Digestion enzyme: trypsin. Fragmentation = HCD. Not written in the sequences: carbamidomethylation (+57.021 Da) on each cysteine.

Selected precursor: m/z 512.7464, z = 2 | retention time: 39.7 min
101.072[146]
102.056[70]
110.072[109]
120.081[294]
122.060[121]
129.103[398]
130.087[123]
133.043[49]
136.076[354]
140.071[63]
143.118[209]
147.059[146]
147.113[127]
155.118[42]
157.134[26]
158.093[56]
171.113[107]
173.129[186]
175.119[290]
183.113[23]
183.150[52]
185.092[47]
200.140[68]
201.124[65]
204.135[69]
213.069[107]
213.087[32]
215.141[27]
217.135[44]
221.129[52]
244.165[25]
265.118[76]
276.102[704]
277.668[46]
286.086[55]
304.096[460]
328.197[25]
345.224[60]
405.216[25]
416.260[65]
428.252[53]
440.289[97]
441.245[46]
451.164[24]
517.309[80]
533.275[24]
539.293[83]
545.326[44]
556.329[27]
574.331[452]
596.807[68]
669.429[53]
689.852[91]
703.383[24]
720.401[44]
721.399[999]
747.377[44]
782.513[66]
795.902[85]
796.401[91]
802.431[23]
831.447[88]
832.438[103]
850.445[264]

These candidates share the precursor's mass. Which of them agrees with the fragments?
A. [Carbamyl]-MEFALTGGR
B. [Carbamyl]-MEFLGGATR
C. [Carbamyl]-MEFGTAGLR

C; [Carbamyl]-MEFGTAGLR. The matched b and y ions number 6 for A, 6 for B and 9 for C.

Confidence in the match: 99%
Peak assignments:
m/z 721.399: y7
m/z 276.102: a2
m/z 304.096: b2
m/z 574.331: y6
m/z 120.081: immonium F
m/z 175.119: y1
m/z 850.445: y8
m/z 143.118: int. GL-CO
m/z 147.059: a1
m/z 171.113: int. GL
m/z 832.438: y8-H2O
m/z 517.309: y5
m/z 102.056: immonium E
m/z 416.260: y4
m/z 345.224: y3
m/z 158.093: y1-NH3
m/z 286.086: b2-H2O
m/z 328.197: y3-NH3
m/z 703.383: y7-H2O
m/z 451.164: b3